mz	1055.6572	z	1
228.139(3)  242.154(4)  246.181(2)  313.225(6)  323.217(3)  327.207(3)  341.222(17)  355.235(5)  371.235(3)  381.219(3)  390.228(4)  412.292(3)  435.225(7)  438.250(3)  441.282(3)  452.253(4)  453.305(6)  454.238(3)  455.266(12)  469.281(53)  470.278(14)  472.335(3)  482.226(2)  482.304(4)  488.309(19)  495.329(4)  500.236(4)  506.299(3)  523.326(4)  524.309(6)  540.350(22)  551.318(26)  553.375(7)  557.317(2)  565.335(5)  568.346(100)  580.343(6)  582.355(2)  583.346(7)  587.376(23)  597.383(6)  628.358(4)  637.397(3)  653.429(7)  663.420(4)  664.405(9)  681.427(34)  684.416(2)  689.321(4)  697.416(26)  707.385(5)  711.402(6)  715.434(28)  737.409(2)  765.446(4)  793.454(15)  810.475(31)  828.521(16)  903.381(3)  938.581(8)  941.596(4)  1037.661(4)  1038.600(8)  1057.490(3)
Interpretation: NLLQVLEKV
Estimated probability: 0.99
Also possible: none
PTMs: none | Formula: C48H86N12O14 | Share of listed intensity explained: 76% | Bonds covered: 8 of 8 | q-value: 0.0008 | From protein: Keratin, type II cytoskeletal 80 (KRT80, Q6KB66) | Protein's organism: Homo sapiens | Precursor neutral mass: 1054.650 Da
Matched peaks: 568.346 [b(5)]; 469.281 [b(4)]; 681.427 [b(6)]; 810.475 [b(7)]; 715.434 [y(6)]; 697.416 [y(6)-H2O]; 551.318 [b(5)-NH3]; 587.376 [y(5)]; 540.350 [a(5)]; 488.309 [y(4)]; 341.222 [b(3)]; 828.521 [y(7)]; 793.454 [b(7)-NH3]; 470.278 [b(4) 13C]; 664.405 [b(6)-NH3]; 1038.600 [prec-NH3]; 938.581 [b(8)]; 653.429 [a(6)]; 313.225 [a(3)]; 355.235 [internal-LLQ]; 452.253 [b(4)-NH3]; 663.420 [b(6)-H2O]; 941.596 [y(8)]; 242.154 [internal-LQ]; 371.235 [internal-LEK]; 441.282 [a(4)]; 228.139 [b(2)]; 246.181 [y(2)]

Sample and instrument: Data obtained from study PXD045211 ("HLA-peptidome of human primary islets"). Organism: Homo sapiens. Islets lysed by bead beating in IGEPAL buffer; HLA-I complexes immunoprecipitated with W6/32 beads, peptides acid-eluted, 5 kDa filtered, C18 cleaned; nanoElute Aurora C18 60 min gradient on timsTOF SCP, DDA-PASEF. Conditions of this sample: material: pancreatic islets; clinical group: non-diabetic donor; treatment: none (untreated); extract: HLA class I-bound peptides (W6/32 immunoprecipitation). Proteolytic digestion was not part of the sample preparation. Acquisition was done on timsTOF SCP.